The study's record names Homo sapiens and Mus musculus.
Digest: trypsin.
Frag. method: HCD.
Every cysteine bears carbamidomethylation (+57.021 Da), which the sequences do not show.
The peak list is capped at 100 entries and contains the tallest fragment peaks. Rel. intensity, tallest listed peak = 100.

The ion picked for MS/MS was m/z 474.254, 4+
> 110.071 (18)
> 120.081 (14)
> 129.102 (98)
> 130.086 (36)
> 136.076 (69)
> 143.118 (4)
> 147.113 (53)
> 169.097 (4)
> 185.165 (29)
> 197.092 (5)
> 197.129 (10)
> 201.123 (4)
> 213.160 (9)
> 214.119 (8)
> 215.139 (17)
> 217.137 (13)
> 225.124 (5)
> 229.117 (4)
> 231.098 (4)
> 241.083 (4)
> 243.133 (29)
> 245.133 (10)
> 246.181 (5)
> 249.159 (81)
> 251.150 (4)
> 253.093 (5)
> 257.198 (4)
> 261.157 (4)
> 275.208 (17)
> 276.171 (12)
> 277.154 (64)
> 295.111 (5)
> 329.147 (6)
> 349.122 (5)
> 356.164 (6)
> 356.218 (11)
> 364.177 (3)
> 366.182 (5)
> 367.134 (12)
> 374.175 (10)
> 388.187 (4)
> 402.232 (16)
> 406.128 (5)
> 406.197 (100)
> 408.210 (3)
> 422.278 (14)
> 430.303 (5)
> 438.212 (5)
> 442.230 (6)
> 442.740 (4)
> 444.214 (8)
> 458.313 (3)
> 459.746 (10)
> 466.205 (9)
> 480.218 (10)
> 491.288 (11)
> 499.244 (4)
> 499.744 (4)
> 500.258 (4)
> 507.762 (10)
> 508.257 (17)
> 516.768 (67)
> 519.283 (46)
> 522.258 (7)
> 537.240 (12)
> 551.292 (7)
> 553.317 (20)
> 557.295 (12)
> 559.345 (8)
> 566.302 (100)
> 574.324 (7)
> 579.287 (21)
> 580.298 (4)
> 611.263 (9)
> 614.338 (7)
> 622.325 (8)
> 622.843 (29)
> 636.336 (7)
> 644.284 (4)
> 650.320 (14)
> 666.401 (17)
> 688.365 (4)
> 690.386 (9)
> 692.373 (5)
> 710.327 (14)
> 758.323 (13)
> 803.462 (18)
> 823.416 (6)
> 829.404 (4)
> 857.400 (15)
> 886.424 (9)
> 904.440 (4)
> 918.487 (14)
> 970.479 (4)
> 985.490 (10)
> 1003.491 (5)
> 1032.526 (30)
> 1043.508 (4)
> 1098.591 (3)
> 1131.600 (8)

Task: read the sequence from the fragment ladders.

Precursor at m/z 474.254 and 4+, hence neutral mass 1892.987 Da.

Series: y; read from: C-terminus; start: water plus a proton (19.018):
y1 147.113: +128.095 = K
y2 275.208: +128.095 = K
y3 422.278: +147.070 = F
y4 553.317: +131.039 = M
y5 666.401: +113.084 = L/I
y6 803.462: +137.061 = H
y7 918.487: +115.025 = D
y8 1032.526: +114.039 = N
y9 1131.600: +99.074 = V
Remaining mass between the last y ion and MH+: 762.39 = a gap, left open

b ladder as read from the N-terminus, with a proton (1.007) as the base:
b2 277.154: +276.147 = possibly L/I + Y
b3 406.197: +129.043 = E
b4 519.283: +113.086 = L/I
b5 650.320: +131.037 = M

b 650.320 plus y 1131.600 differs from the neutral mass plus two protons by 113.08 = L/I

These singly charged ions give only part of the sequence: <gap 276.147>ELMLVNDHLMFKK. L = Leu or Ile.

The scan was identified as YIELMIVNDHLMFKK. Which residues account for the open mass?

276.147 Da is YI, whose residues add up to 276.147.
Whole peptide: calculated 1892.989 Da, measured 1892.987.

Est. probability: 99%
What each peak is:
m/z 566.302: y9++
m/z 406.197: b3+
m/z 129.102: y1-H2O+
m/z 249.159: a2+
m/z 136.076: imm Y
m/z 516.768: y8++
m/z 277.154: b2+
m/z 147.113: y1+
m/z 519.283: b4+
m/z 130.086: y1-NH3+
m/z 1032.526: y8+
m/z 185.165: int(IV-CO)
m/z 243.133: int(IE)
m/z 622.843: y10++
m/z 553.317: y4+
m/z 110.071: imm H
m/z 803.462: y6+
m/z 215.139: int(IE-CO)
m/z 508.257: y8-NH3++
m/z 275.208: y2+
m/z 666.401: y5+
m/z 402.232: y6++
m/z 918.487: y7+
m/z 422.278: y3+
m/z 650.320: b5+
m/z 120.081: imm F
m/z 217.137: int(LM-CO)
m/z 367.134: int(NDH)
m/z 276.171: int(FK)
m/z 557.295: y9-H2O++
m/z 491.288: a4+
m/z 356.218: int(IEL)
m/z 507.762: y8-H2O++
m/z 245.133: int(LM)
m/z 480.218: int(NDHL)
m/z 374.175: int(ELM)
m/z 459.746: y7++
m/z 466.205: int(VNDH)
m/z 213.160: int(IV)
m/z 622.325: a5+
m/z 214.119: int(VN)
m/z 1131.600: y9+
m/z 356.164: int(ELM-H2O)
m/z 329.147: int(VND)
m/z 442.230: int(IVND)
m/z 253.093: int(DH)
m/z 225.124: int(IE-H2O)
m/z 251.150: int(HL)
m/z 388.187: b3-H2O+
m/z 257.198: y2-H2O+
m/z 688.365: y11++